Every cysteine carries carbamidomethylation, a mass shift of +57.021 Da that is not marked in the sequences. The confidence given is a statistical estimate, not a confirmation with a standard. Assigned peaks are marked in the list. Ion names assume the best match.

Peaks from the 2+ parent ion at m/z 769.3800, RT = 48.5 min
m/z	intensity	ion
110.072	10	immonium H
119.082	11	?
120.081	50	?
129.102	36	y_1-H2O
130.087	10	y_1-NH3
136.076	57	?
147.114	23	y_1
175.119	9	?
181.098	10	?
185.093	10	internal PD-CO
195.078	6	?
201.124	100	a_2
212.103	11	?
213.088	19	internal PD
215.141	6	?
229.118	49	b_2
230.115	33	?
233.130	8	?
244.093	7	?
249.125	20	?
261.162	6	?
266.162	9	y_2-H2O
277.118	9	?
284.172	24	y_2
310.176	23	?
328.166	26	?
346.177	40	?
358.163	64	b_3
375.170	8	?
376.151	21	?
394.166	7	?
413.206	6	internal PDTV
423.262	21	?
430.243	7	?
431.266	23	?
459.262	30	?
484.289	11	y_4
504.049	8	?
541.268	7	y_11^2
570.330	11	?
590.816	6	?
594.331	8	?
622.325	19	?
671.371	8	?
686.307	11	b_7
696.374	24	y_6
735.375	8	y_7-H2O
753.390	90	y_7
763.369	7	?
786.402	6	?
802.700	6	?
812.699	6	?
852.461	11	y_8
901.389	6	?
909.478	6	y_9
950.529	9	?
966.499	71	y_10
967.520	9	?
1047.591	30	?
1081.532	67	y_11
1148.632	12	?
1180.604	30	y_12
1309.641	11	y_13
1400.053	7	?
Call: DIEVDGGVGPDTVHK - 99%
PTMs: none
Monoisotopic mass: 1536.7420 Da
Mass error: +2.2 ppm
Protein: Ribulose-phosphate 3-epimerase (RPE, Q96AT9)
Protein positions: 171-185
Species: Homo sapiens
Neutral mass: 1536.745 Da
Order taken from the database: D1-I2, P10-D11, T12-V13

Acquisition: Material from Homo sapiens was analysed. Acquired with HCD fragmentation.